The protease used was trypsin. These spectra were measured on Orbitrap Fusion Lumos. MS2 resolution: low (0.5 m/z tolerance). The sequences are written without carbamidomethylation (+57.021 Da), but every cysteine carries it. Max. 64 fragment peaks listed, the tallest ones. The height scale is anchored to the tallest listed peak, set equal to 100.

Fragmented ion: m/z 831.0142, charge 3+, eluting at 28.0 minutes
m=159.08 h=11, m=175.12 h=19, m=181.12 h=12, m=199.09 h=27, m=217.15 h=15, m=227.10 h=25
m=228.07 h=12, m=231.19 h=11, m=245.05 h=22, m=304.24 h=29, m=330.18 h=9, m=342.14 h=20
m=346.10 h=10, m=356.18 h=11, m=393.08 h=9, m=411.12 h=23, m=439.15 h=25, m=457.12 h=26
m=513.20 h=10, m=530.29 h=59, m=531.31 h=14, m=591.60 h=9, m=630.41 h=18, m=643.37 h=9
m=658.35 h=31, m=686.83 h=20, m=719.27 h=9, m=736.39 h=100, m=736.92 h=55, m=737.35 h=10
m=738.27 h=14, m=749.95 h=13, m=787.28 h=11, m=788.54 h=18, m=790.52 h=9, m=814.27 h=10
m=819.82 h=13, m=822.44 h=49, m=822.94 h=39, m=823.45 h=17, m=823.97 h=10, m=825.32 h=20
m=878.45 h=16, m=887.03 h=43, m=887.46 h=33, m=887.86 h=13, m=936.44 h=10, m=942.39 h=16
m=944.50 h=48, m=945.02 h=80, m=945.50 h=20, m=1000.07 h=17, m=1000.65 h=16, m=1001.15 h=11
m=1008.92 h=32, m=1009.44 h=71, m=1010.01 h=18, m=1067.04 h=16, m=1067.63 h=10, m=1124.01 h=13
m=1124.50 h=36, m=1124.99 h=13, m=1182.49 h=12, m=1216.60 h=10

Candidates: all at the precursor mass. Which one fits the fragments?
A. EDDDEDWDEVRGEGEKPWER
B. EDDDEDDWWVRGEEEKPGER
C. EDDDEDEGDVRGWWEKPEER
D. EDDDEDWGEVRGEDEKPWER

Answer: C
The counts of b and y ions that match are 11 for A, 12 for B, 16 for C and 10 for D.

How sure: 0.99
Matched peaks: 175.12 y1; 304.24 y2; 530.29 y4; 658.35 y5; 787.28 y6; 1216.60 y9; 686.83 y10^2+; 736.39 y11^2+; 822.44 y13^2+; 887.03 y14^2+; 944.50 y15^2+; 1009.44 y16^2+; 1124.01 y18^2+; 749.95 y18^3+; 245.05 b2; 719.27 b6; 513.20 y4-NH3; 1000.07 y16-H2O^2+; 227.10 b2-H2O; 342.14 b3-H2O; 457.12 b4-H2O; 217.15 y3^2+ or a2; 825.32 prec-H2O^3+; 159.08 W immonium; 531.31 y4 isotope